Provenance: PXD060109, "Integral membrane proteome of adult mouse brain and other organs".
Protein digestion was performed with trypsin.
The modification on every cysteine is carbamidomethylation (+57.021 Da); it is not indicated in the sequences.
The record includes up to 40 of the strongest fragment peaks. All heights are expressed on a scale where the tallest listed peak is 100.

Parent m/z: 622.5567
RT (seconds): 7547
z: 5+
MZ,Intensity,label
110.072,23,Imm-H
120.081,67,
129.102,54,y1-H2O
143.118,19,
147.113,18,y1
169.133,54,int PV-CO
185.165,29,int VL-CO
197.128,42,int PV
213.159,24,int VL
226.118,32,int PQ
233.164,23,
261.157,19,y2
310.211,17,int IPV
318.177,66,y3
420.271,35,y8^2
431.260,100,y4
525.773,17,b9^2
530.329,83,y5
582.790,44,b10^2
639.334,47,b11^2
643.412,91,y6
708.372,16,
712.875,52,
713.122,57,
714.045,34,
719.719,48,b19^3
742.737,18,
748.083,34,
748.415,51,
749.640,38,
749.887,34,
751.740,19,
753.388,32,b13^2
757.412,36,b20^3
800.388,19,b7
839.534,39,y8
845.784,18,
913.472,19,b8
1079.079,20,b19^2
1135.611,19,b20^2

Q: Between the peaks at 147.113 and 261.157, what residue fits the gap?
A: The observed gap, 114.044, agrees with the residue mass of asparagine (N), 114.043.

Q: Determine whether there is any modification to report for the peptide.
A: No modifications to list.

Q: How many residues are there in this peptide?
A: Peptide length = 28 residues.

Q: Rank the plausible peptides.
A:
1) IEASRNELHNLLDKPQLQGIPVLVLGNK (prob. 0.99)

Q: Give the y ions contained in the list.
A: y1, y2, y3, y4, y5, y6 and y8.

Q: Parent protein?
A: ADP-ribosylation factor-like protein 8B (Arl8b, Q9CQW2), residues 104 to 131.

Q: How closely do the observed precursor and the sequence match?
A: Calculation gives m/z 622.5564, hence an error of +0.5 ppm.